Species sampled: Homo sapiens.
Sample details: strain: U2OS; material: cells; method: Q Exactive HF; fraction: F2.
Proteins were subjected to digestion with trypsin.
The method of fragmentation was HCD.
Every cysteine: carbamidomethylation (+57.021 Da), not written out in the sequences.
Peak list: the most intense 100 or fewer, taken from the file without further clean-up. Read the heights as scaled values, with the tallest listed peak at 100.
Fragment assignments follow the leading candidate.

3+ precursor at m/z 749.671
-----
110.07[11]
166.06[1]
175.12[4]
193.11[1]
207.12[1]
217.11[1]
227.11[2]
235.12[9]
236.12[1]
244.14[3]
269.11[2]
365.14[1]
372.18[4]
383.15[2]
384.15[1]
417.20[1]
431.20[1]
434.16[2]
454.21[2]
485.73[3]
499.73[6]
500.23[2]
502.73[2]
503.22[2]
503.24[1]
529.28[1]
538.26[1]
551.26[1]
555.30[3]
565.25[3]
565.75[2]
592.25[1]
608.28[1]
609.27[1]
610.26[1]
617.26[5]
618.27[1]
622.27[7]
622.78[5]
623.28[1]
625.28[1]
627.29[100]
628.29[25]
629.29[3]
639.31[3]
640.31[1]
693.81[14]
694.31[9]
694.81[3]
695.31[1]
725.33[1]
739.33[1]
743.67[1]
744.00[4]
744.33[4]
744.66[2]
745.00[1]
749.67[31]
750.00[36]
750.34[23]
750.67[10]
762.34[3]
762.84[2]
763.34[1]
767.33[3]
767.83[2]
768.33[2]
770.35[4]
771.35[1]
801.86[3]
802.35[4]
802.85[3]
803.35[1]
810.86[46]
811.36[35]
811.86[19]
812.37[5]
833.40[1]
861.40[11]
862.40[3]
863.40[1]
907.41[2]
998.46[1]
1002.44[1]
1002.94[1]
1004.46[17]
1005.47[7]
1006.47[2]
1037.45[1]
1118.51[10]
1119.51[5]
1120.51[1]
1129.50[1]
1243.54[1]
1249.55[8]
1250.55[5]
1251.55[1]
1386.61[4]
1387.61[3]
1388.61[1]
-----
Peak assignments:
175.12,y1 +R
538.26,y4 +FSE
639.31,y5 +T
770.35,y6 +M
907.41,y7 +H
454.21,y7 2+
1004.46,y8 +P
502.73,y8 2+
1118.51,y9 +N
1249.55,y10 +M
625.28,y10 2+
1386.61,y11 +H
693.81,y11 2+
762.34,y12 2+ +H
810.86,y13 2+ +P
1002.44,y18 2+
244.14,b2 +SR
627.29,b7
861.40,b9 +PH
431.20,b9 2+
998.46,b10 +H
499.73,b10 2+
1129.50,b11 +M
565.25,b11 2+
1243.54,b12 +N
622.27,b12 2+
739.33,b14 2+ +PH
801.86,y13-H2O 2+
802.35,y13-NH3 2+
227.11,b2-NH3
610.26,b7-NH3
833.40,a9
743.67,p-H2O 3+
744.00,p-NH3 3+
749.67,p 3+
207.12,internal PH-CO
235.12,internal PH
269.11,internal HM
372.18,internal PHH
383.15,internal HMN
503.22,internal PHHM
617.26,internal PHHMN
110.07,immonium H
236.12,internal PH isotope
500.23,b10 2+ isotope
503.24,y8 2+ isotope
565.75,b11 2+ isotope
618.27,internal PHHMN isotope
622.78,b12 2+ isotope
623.28,b12 2+ 2nd isotope
628.29,b7 isotope
629.29,b7 2nd isotope
640.31,y5 isotope
694.31,y11 2+ isotope
694.81,y11 2+ 2nd isotope
695.31,y11 2+ 3rd isotope
744.33,p-NH3 3+ isotope
744.66,p-NH3 3+ 2nd isotope
745.00,p-NH3 3+ 3rd isotope
750.00,p 3+ isotope
750.34,p 3+ 2nd isotope
750.67,p 3+ 3rd isotope
762.84,y12 2+ isotope
763.34,y12 2+ 2nd isotope
771.35,y6 isotope
802.85,y13-NH3 2+ isotope
803.35,y13-NH3 2+ 2nd isotope
811.36,y13 2+ isotope
811.86,y13 2+ 2nd isotope
812.37,y13 2+ 3rd isotope
862.40,b9 isotope
863.40,b9 2nd isotope
1002.94,y18 2+ isotope
1005.47,y8 isotope
1006.47,y8 2nd isotope
1119.51,y9 isotope
1120.51,y9 2nd isotope
1250.55,y10 isotope
1251.55,y10 2nd isotope
1387.61,y11 isotope
1388.61,y11 2nd isotope
Top hit: SRGPGGDPHHMNPHMTFSER
Estimated confidence: 99%
Other contenders: none close
Modified residues: none | Elemental formula: C93H139N33O29S2 | Protein: Transcription factor 20 (TCF20, Q9UGU0) | Residues: 1023-1042 | Organism: Homo sapiens | Observed mass: 2245.991 Da